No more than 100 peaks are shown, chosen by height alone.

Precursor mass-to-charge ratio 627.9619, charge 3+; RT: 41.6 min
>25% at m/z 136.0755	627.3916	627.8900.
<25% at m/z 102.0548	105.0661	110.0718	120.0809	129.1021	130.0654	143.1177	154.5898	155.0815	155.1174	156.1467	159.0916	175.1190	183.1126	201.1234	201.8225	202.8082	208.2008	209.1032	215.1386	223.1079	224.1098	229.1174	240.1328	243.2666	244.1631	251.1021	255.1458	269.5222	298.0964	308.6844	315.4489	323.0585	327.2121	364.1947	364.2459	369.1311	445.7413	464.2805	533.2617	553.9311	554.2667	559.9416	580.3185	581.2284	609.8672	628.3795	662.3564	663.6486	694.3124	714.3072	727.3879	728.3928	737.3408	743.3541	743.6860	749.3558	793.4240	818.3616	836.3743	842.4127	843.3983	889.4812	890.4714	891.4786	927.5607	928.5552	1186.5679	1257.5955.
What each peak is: 580.3185 y4; 727.3879 y5; 364.1947 y5^2; 842.4127 y6; 1186.5679 y9; 1257.5955 y10; 229.1174 b2; 129.1021 y1-18; 836.3743 b8-18; 102.0548 a1; 201.1234 a2; 209.1032 internal HA; 298.0964 internal C(cam)H; 369.1311 internal C(cam)HA; 110.0718 Imm-H; 120.0809 Imm-F; 136.0755 Imm-Y; 159.0916 Imm-W; 728.3928 y5+i
Sequence: EVVC(cam)HASAWDFYNRK (90%)
Modified residues: carbamidomethylation on C4
Formula: C84H120N24O24S
Error: +0.6 ppm
Cleavages seen: 6 of 14
Protein match: Angiotensin-converting enzyme (ACE, P12821)
Location: 356-370

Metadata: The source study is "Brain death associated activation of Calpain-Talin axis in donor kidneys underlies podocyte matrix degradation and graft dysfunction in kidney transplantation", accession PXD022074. The sample was prepared from Homo sapiens. Conditions of this sample: run type: fraction series; material: kidney cortex biopsy, pooled; fraction: gel slice 05. The protease here was trypsin. Instrument of acquisition: Q Exactive HF.